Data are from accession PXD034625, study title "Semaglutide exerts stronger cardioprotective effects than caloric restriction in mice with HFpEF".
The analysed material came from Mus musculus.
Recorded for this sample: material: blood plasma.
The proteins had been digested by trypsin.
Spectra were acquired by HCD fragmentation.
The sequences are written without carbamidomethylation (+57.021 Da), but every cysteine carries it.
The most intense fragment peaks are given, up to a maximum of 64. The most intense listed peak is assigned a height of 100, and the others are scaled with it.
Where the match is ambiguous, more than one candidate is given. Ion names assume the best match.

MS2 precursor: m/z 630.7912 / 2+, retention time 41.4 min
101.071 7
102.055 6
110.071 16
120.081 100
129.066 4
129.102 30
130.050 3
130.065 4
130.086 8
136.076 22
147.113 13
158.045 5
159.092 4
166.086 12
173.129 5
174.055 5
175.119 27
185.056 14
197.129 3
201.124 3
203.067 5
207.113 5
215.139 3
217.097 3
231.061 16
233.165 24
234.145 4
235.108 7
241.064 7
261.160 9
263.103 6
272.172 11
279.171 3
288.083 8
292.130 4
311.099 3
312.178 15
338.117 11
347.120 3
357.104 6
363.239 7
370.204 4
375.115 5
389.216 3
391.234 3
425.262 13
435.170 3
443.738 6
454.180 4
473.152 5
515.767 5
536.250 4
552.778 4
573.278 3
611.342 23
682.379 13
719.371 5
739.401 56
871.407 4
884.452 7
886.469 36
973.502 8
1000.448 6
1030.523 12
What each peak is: 101.071 [internal-GA-CO]; 110.071 [H immonium]; 120.081 [F immonium]; 129.066 [internal-GA]; 159.092 [W immonium]; 175.119 [y1]; 203.067 [a2]; 207.113 [internal-SF-CO]; 217.097 [internal-SF-H2O]; 231.061 [b2]; 235.108 [internal-SF]; 288.083 [b3]; 292.130 [internal-GSF]; 312.178 [y2]; 347.120 [a4]; 357.104 [b4-H2O]; 370.204 [y6^2+]; 375.115 [b4]; 425.262 [y3]; 443.738 [y7^2+]; 515.767 [y9^2+]; 573.278 [y10^2+]; 611.342 [y4]; 682.379 [y5]; 739.401 [y6]; 886.469 [y7]; 973.502 [y8]; 1030.523 [y9]
Candidate: N[+0.9840]DGSFGAWLHR
Conf.: almost certain
Calculated mass: 1259.5683 Da | Precursor mass error: -0.4 ppm | Share of listed intensity explained: 61% | Cleavages seen: 10 of 10 | Protein: Complement C4-B (C4b, P01029) | Position in protein: 1058-1068 | Species: Mus musculus | Precursor neutral mass: 1259.568 Da | Residues whose order the peaks leave open: none